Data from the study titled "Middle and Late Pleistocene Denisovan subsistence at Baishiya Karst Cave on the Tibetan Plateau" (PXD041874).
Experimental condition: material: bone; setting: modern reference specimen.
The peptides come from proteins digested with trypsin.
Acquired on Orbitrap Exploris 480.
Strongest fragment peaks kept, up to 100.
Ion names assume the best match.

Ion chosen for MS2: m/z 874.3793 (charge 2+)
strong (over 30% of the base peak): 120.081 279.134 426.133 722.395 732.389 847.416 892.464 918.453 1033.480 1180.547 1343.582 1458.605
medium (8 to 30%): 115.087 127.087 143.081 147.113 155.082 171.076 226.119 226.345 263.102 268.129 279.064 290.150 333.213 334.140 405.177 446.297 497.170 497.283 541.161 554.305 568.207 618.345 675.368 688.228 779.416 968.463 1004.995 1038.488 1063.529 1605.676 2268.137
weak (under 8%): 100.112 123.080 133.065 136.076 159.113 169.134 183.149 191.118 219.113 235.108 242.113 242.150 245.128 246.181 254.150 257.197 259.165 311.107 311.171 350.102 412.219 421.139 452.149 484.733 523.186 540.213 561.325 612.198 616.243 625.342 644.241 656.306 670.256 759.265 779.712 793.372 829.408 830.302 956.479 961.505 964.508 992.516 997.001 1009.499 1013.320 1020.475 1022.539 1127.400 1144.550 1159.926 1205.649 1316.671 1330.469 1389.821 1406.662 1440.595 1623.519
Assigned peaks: 1033.480 (y11+), 732.389 (y8+), 918.453 (y10+), 1180.547 (y12+), 120.081 (Imm-F), 1458.605 (y14+), 847.416 (y9+), 426.133 (int. FDM[Dioxidation]), 1343.582 (y13+), 333.213 (y3+), 143.081 (b2+), 279.064 (int. DM[Dioxidation]), 115.087 (a2+), 263.102 (int. FD), 147.113 (y1+), 497.170 (int. AFDM[Dioxidation]), 618.345 (y6+), 446.297 (y4+), 1605.676 (y15+), 675.368 (y7+), 541.161 (int. DM[Dioxidation]FD), 568.207 (b5+), 334.140 (int. AFD), 290.150 (b3+), 405.177 (b4+), 540.213 (a5+), 561.325 (y5+), 830.302 (b7+), 235.108 (int. FD-CO), 1440.595 (y14-H2O+), 246.181 (y2+), 219.113 (int. AF), 829.408 (y9-H2O+), 311.107 (int. M[Dioxidation]F), 191.118 (int. AF-CO)
Possible sequences:
* AAFDM[Dioxidation]FDADGGGDISVK	very likely
Monoisotopic mass: 1746.7407 Da | Precursor mass error: +1.9 ppm | Matched intensity: 62% | Backbone bonds with an ion: 15 of 16 | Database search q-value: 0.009 | Neutral mass: 1746.744 Da